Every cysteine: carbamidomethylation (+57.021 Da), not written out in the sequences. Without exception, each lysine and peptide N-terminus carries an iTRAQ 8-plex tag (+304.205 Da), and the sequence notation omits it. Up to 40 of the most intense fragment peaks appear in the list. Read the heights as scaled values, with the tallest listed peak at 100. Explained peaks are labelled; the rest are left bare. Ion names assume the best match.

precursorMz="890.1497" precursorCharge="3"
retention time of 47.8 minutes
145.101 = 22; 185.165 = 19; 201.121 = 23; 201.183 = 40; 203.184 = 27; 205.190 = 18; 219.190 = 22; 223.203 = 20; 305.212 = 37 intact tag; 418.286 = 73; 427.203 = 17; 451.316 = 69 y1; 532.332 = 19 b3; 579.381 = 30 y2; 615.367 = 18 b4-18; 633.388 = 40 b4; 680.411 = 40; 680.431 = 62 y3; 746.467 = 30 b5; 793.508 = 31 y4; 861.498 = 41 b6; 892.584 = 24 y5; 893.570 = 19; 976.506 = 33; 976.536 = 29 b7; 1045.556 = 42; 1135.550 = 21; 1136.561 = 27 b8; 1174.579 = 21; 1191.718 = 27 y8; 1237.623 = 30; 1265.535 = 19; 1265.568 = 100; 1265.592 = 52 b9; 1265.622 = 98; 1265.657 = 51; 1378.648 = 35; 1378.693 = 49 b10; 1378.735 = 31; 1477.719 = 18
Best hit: LGGTIDDCELVEGLVLTQK
Match confidence: fairly confident, 90%
Monoisotopic mass: 2667.4614 Da | Precursor error: -12.8 ppm | Bond coverage: 14 of 18 | Source protein: T-complex protein 1 subunit delta (CCT4, A0ABI7VRY6) | Location: 303-321 | Taxon: Felis catus | Order taken from the database: L1-G3, E12-L14

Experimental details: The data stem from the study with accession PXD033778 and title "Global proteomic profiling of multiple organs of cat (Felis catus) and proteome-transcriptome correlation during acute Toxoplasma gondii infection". Sample organism: Felis catus. Recorded for this sample: time: 7 days post-infection. Digest: trypsin. The spectra were recorded on TripleTOF 5600.